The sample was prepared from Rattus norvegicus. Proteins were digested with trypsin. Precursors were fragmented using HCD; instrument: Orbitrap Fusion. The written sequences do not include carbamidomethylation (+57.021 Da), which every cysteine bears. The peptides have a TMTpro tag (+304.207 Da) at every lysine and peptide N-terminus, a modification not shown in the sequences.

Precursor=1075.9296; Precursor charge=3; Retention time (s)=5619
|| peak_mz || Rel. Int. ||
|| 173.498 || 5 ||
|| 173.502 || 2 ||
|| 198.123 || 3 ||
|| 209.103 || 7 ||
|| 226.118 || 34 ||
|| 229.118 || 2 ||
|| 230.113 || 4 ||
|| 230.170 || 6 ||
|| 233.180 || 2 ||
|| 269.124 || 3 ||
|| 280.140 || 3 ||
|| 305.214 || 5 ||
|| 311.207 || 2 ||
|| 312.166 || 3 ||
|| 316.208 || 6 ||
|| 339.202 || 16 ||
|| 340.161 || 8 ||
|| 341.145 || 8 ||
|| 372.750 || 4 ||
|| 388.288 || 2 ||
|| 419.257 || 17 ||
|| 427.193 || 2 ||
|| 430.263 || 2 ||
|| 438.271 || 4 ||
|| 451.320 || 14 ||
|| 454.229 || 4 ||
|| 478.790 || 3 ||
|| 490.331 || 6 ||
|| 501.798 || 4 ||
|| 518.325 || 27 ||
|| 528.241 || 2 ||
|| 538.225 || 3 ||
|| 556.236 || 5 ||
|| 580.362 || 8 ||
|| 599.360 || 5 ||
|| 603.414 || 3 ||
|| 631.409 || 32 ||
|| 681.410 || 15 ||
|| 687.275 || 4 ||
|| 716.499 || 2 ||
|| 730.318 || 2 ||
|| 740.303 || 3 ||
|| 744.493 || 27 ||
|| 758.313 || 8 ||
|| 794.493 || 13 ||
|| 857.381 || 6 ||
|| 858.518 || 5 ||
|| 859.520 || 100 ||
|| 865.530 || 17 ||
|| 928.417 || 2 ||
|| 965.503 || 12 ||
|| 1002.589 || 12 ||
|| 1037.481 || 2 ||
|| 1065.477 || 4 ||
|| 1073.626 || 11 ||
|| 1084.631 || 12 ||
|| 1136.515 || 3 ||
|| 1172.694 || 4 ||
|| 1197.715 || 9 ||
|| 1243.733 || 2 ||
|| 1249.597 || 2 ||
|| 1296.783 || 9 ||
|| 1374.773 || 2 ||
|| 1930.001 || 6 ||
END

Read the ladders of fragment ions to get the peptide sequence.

The precursor's neutral mass is 3224.767 Da, given m/z 1075.9296 and charge 3+.

y series from the C-terminal end, starting value H2O + H+ (19.018):
y1 451.320: +432.302 = K(+304.21)
y2 580.362: +129.042 = E
y3 681.410: +101.048 = T
y4 794.493: +113.083 = L/I
y5 865.530: +71.037 = A
y6 1002.589: +137.059 = H
y7 1073.626: +71.037 = A
y8 1172.694: +99.068 = V
y9 1243.733: +71.039 = A
y10 1374.773: +131.040 = M
y(n) 1930.001: +555.228 = residues left unassigned
Gap from the last y ion to MH+: 1295.77 = residues left unassigned

Stepping through the b ions from the N-terminus, beginning from a proton (1.007):
b1 419.257: +418.250 = N with the terminal +304.21
b2 518.325: +99.068 = V
b3 631.409: +113.084 = L/I
b4 744.493: +113.084 = L/I
b5 859.520: +115.027 = D
b7 1084.631: +225.111 = a gap consistent with P + Q
b8 1197.715: +113.084 = L/I
b9 1296.783: +99.068 = V

That gives NVLLD[225.111]LV[555.228]MAVAHALTEK; these steps do not settle the rest. Leu and Ile weigh the same, so both are written L.

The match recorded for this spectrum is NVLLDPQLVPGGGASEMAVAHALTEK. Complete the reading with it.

225.111: PQ, 225.111 by calculation
555.228: PGGGASE, 555.229 by calculation
Calculated mass 3224.772 Da; observed 3224.767 Da.

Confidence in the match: near certain
Fragment matches: 859.520 b5, 226.118 int PQ, 631.409 b3, 744.493 b4, 518.325 b2, 865.530 y5, 419.257 b1, 339.202 int PQL, 681.410 y3, 451.320 y1, 794.493 y4, 965.503 y17^2+, 1002.589 y6, 1084.631 b7, 1073.626 y7, 1197.715 b8, 1296.783 b9, 341.145 int DPQ, 580.362 y2, 340.161 int PGGGA, 209.103 int AH, 1930.001 y17, 490.331 a2, 305.214 cleaved tag, 501.798 y6^2+, 438.271 int PQLV, 454.229 int LDPQ, 1172.694 y8, 280.140 int AHA, 198.123 int PQ-CO, 269.124 int PGGG, 603.414 a3, 427.193 int PGGGAS, 716.499 a4, 1374.773 y10, 1243.733 y9, 229.118 int LD